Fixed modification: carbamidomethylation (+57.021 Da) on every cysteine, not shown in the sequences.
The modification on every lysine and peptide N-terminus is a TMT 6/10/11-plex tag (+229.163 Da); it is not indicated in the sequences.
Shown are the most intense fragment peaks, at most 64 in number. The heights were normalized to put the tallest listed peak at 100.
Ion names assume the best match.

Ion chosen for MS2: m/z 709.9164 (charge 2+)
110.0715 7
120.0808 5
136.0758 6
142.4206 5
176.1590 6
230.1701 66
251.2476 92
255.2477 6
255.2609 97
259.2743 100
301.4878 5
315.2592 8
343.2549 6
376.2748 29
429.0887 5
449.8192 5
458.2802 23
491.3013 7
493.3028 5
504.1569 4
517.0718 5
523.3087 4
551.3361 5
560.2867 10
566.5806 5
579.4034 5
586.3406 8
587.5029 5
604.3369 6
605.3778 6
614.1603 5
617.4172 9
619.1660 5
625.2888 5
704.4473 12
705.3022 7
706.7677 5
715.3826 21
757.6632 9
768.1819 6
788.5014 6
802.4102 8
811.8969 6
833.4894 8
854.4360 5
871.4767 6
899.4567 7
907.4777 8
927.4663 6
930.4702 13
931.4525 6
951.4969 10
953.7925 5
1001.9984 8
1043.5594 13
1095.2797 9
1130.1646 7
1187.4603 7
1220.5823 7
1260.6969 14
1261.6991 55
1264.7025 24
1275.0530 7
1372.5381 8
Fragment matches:
376.27	y1 +K
605.38	y4 +GTA
704.45	y5 +V
833.49	y6 +E
343.25	b1 +I
458.28	b2 +D
586.34	b3 +Q
715.38	b4 +E
871.48	b6 +VG
1043.56	b8 +TA
854.44	b6-NH3
315.26	a1
230.17	intact tag
Sequence: IDQEVGTAK, probability 99%
PTMs: only the fixed ones
Elemental formula: C56[13C]8H109N13[15N]2O20
Theoretical neutral mass: 1417.8182 Da
Mass error: +0.0 ppm
Matched intensity: 24%
Backbone bonds with an ion: 7 of 8
Organism: Mytilus galloprovincialis
Precursor neutral mass: 1417.818 Da
Residues whose order the peaks leave open: T7-A8

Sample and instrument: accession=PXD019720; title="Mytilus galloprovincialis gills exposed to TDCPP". Biological source: Mytilus galloprovincialis. Sample details: run type: fraction series; material: gills; mixed conditions: control, solvent control (acetone) and TDCPP 10 µg/L at 7 and 28 days; extract: high pH reversed-phase peptide fraction; fraction: fraction 3. Digestion: trypsin. Measured on LTQ Orbitrap Elite.